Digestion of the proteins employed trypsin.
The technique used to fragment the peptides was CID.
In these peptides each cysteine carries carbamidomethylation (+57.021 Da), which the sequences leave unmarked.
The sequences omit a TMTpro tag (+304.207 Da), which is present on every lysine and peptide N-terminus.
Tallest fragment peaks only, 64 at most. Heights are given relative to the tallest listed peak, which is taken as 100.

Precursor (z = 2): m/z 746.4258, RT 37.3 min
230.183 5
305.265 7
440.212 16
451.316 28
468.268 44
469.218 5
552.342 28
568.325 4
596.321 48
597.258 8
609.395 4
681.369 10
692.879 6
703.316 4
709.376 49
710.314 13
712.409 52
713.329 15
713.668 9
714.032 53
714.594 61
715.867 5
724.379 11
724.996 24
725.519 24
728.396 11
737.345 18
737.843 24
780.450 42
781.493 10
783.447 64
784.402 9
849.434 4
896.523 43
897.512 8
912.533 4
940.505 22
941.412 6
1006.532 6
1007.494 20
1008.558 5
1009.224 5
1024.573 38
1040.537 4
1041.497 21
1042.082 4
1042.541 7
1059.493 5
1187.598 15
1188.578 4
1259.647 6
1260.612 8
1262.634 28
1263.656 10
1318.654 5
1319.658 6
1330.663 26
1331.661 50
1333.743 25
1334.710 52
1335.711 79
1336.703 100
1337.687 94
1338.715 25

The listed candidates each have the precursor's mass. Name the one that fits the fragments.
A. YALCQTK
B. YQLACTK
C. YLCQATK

B fits best. b and y ions that find a matching peak: 5 for A, 10 for B and 5 for C.

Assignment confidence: firm
Fragment ions:
y1	451.32
y2	552.34
y3	712.41
y4	783.45
y5	896.52
y6	1024.57
b1	468.27
b2	596.32
b4	780.45
b5	940.51
b6	1041.50
y6-H2O	1006.53
a2	568.33
y5 13C	897.51